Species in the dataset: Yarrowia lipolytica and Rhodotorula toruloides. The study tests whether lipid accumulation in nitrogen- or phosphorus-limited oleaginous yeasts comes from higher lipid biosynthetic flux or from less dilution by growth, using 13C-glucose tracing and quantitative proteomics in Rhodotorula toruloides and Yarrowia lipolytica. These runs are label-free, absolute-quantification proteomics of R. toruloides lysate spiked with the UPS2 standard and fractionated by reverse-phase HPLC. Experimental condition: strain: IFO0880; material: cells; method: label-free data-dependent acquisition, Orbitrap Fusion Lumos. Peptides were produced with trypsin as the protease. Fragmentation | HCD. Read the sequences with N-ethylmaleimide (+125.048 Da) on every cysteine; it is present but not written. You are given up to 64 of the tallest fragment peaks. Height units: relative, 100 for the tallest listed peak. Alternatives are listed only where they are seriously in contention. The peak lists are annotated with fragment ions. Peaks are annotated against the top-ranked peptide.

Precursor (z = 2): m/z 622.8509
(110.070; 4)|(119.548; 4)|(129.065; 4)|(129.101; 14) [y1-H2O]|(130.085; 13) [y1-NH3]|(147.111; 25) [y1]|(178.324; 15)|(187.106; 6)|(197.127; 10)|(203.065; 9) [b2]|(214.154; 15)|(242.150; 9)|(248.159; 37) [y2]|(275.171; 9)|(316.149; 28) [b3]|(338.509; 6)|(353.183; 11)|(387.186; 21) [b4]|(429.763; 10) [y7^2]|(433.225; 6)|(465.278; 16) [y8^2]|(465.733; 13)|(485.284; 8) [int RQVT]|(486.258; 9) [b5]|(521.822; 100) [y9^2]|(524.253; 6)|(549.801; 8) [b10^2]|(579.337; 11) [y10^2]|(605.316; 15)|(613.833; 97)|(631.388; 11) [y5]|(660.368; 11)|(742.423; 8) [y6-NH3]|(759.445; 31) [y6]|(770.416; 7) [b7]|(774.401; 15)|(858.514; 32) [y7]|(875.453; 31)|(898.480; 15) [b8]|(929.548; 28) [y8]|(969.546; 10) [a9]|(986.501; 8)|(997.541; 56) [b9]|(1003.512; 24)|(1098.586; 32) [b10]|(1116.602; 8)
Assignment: SDLAVQRQVTK
Assignment confidence: 0.99
Formula: C52H93N17O18; Theoretical neutral mass: 1243.6884 Da; Precursor mass error: -1.0 ppm; Share of listed intensity explained: 62%; Backbone bonds with an ion: 10 of 10; Observed mass: 1243.687 Da; Stretches of unproven order: none
Another precursor seems to contribute: QLQTNSNALQK, charge 2, m/z 622.83; its peaks: 242.15 b2; 275.17 y2; 660.37 y6; 875.45 y8; 1003.51 y9; 1116.60 y10